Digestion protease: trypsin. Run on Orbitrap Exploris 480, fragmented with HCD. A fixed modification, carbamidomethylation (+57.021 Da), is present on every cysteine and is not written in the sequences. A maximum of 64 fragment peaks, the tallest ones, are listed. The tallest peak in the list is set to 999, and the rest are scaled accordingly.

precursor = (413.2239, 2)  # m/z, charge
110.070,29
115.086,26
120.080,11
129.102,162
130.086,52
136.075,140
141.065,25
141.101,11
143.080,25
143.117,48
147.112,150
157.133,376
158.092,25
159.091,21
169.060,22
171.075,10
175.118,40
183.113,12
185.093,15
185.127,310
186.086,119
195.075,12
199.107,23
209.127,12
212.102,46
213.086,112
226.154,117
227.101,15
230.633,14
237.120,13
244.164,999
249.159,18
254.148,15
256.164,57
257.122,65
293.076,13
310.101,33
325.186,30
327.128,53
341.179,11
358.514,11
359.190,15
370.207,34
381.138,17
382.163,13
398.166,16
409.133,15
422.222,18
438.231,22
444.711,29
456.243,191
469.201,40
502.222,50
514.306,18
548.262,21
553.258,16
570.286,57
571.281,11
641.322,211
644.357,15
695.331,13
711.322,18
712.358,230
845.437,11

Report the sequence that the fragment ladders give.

Precursor neutral mass is 824.433 Da (m/z 413.2239, charge state 2+).

y-ion ladder, read starting at the C-terminus, from H2O plus a proton (19.018):
y1 147.112: +128.094 = K
y2 244.164: +97.052 = P
y3 359.190: +115.026 = D
y4 456.243: +97.053 = P
y5 570.286: +114.043 = N
y6 641.322: +71.036 = A
y7 712.358: +71.036 = A
From the last y ion to the whole peptide (MH+): 113.08 = L/I

b series (read from the N-terminus; start 1.007, a proton):
b2 185.127: +184.120 = maybe A + L/I; order not shown
b3 256.164: +71.037 = A
b4 370.207: +114.043 = N

Record: peptide LAANPDPK, matched; mass 824.439 Da, calculated. Telling L from I takes more than these masses.

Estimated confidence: firm, 99%
Marked peaks:
- int AA-CO, 115.086
- y1-H2O, 129.102
- y1-NH3, 130.086
- int AA, 143.080
- y1, 147.112
- a2, 157.133
- int AN-CO, 158.092
- int PD-CO, 185.093
- b2, 185.127
- int AN, 186.086
- int NP, 212.102
- int PD, 213.086
- y2-H2O, 226.154
- y2, 244.164
- b3, 256.164
- int AAN, 257.122
- int NPD, 327.128
- y3-H2O, 341.179
- y3, 359.190
- b4, 370.207
- int ANPD, 398.166
- y4-H2O, 438.231
- y4, 456.243
- y5-NH3, 553.258
- y5, 570.286
- y6, 641.322
- y7-NH3, 695.331
- y7, 712.358